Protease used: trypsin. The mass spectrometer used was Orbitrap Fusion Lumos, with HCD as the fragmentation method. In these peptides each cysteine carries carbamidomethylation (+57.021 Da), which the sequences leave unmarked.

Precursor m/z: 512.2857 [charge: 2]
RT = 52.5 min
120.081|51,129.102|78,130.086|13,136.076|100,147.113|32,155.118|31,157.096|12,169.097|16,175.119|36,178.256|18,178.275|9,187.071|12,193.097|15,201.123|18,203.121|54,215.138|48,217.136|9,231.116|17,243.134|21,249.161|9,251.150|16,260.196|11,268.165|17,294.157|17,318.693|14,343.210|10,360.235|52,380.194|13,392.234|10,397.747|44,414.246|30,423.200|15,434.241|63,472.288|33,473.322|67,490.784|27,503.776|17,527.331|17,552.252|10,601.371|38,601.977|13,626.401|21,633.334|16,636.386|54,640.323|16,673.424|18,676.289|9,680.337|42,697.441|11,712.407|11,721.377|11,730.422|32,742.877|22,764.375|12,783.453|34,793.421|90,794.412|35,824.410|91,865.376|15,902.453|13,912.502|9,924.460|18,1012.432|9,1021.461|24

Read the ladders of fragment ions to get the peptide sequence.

Converting the precursor at m/z 512.2857 (2+) to neutral mass gives 1022.557 Da.

Here is the y series, read from the C-terminus and starting from water plus a proton (19.018):
y1 147.113: +128.095 = K
y2 260.196: +113.083 = L/I
y? 601.371: +341.175 = an open gap
y? 730.422: +129.051 = E
Intact peptide (MH+) less the final y ion: 293.14 = maybe H + R; order not shown

b series | from N-terminus | start H+ (1.007):
b? 157.096: +156.089 = maybe R, or G + V; order not shown
b? 294.157: +137.061 = H
b? 423.200: +129.043 = E
b? 633.334: +210.134 = maybe L/I + P; order not shown
b? 764.375: +131.041 = M
From the final b ion to the whole peptide (MH+ minus water): 241.18 = maybe K + L/I; order not shown

Combined: <156.089>HE<210.134>MLK. These steps give only the mass of each gap. Mass does not tell L from I, so L stands for either.

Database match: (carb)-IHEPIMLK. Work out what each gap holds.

- (carb)-I: calculated 156.090, observed 156.089
- PI: calculated 210.137, observed 210.134
The whole peptide comes to 1022.558 Da, against 1022.557 measured.

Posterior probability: 85%
What each peak is: a1 at 129.10, y1-17 at 130.09, y1 at 147.11, b1 at 157.10, y2 at 260.20, b2 at 294.16, b3 at 423.20, y7^2 at 434.24, precursor-17^2 at 503.78, y5 at 601.37, b5 at 633.33, y6-18 at 712.41, y6 at 730.42, b6 at 764.38